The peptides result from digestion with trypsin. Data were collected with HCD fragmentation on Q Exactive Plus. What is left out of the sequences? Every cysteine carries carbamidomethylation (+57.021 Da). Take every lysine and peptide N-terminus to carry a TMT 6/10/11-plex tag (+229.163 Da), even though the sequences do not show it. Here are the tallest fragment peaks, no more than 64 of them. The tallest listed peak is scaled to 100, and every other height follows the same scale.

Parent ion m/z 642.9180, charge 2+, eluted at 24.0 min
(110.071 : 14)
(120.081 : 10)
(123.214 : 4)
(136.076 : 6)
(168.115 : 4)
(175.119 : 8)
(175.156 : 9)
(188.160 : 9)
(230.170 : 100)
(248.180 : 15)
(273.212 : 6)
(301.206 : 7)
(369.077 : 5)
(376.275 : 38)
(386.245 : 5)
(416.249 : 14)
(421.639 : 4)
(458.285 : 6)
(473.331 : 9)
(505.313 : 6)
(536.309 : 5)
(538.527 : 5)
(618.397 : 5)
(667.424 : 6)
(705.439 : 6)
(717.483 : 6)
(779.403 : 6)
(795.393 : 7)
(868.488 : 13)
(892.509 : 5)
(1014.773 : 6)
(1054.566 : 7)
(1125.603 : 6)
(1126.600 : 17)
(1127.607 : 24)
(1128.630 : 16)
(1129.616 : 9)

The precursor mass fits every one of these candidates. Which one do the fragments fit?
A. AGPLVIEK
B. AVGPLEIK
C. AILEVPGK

Final answer: A, AGPLVIEK. Matched b and y ions per candidate: 6 for A, 4 for B and 2 for C.

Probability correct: 0.98
Ion assignments: {"whole tag": 230.170, "a1": 273.212, "b1": 301.206, "y1": 376.275, "y2": 505.313, "y3": 618.397, "b5": 667.424, "y4": 717.483}